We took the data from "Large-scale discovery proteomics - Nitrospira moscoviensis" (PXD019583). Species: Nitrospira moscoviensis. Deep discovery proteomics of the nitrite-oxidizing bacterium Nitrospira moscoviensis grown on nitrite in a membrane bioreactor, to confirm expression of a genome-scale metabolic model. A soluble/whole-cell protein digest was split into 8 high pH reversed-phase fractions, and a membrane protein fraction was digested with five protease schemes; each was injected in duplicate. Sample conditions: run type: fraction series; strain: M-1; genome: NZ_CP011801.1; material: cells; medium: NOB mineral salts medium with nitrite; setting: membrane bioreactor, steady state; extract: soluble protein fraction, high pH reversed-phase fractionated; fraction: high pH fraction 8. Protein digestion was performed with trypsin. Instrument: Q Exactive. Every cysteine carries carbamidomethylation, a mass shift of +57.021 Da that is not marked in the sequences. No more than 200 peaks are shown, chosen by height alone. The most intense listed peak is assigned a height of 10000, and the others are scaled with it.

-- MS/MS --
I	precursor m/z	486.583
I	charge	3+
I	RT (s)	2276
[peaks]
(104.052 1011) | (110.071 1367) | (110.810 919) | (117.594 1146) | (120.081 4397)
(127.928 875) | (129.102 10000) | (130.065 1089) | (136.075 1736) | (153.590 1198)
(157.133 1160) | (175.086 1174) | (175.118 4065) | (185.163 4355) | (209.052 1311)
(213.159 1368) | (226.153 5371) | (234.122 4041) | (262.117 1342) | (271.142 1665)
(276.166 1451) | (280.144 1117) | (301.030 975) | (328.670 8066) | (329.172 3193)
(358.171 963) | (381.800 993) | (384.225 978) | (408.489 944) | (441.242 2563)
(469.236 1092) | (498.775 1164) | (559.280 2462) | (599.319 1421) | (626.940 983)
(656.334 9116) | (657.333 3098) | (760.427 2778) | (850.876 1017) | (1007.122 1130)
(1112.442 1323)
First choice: NFLSDPKPPGETR
Posterior probability: 0.99
Modifications: none
Elemental formula: C64H100N18O21
Calculated mass: 1456.7310 Da
Intensity explained: 55%
Backbone bonds with an ion: 6 of 12
Species: Nitrospira moscoviensis
Neutral mass: 1456.727 Da
Peaks accounted for: 175.118 [y1] | 276.166 [y2] | 559.280 [y5] | 280.144 [y5(2+)] | 656.334 [y6] | 328.670 [y6(2+)] | 441.242 [y8(2+)] | 262.117 [b2] | 271.142 [y5-H2O(2+)] | 358.171 [b3-NH3] | 234.122 [a2] | 226.153 [internal PK] | 120.081 [immonium F] | 329.172 [y6(2+) M+1] | 657.333 [y6 M+1]